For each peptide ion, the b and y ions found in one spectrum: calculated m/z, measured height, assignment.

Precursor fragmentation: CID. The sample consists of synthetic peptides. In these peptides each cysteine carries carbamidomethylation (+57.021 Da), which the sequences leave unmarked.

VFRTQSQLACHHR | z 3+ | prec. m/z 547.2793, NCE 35
175.119	17	y1
202.126	1	b3++
225.122	23	y3++
247.144	10	b2
305.137	8	y4++
312.178	39	y2
316.679	8	b5++
340.656	20	y5++
360.195	18	b6++
397.198	28	y6++
403.245	11	b3
424.225	35	b7++
449.237	53	y3
461.227	16	y7++
480.767	39	b8++
504.293	45	b4
516.285	26	b9++
596.301	1	b10++
609.267	56	y4
619.296	23	y10++
632.352	15	b5
664.830	40	b11++
680.305	100	y5
697.347	33	y11++
719.383	45	b6
733.359	71	b12++
770.881	12	y12++
847.442	39	b7
921.447	4	y7
960.526	14	b8
1008.479	7	y8
1031.563	6	b9
1191.594	7	b10
1328.653	2	b11

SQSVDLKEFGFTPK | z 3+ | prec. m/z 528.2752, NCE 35
173.110	1	y3++
216.098	17	b2
244.166	1	y2
275.155	1	y5++
303.130	2	b3
345.213	2	y3
379.706	1	b7++
402.198	1	b4
413.211	1	y7++
444.227	1	b8++
477.258	3	y8++
492.282	2	y4
517.225	32	b5
533.800	14	y9++
546.272	1	b10++
549.303	6	y5
591.314	6	y10++
619.806	1	b11++
630.309	1	b6
640.848	11	y11++
670.330	1	b12++
684.364	100	y12++
696.372	6	y6
718.856	1	b13++
748.393	2	y13++
758.404	1	b7
825.414	7	y7
887.447	1	b8
953.509	1	y8
1034.515	1	b9
1066.593	1	y9
1091.537	1	b10
1181.620	1	y10

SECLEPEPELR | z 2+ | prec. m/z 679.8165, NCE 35
217.082	1	b2
288.203	1	y2
322.174	1	y5++
370.701	1	y6++
377.113	6	b3
417.246	1	y3
435.222	1	y7++
490.197	7	b4
514.298	12	y4
571.779	20	y9++
619.239	48	b5
636.300	1	y10++
643.341	1	y5
716.292	1	b6
740.394	100	y6
845.335	6	b7
869.436	22	y7
942.387	1	b8
982.520	7	y8
1071.430	1	b9
1142.551	2	y9
1184.514	2	b10

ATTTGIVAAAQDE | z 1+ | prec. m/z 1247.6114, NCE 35
375.187	1	b4
391.146	3	y3
432.209	1	b5
462.183	4	y4
533.220	6	y5
545.293	6	b6
604.257	39	y6
644.361	21	b7
703.326	35	y7
715.398	31	b8
786.436	78	b9
816.410	4	y8
857.473	100	b10
873.431	13	y9
974.479	12	y10
985.531	78	b11
1075.527	15	y11
1100.558	95	b12
1176.574	1	y12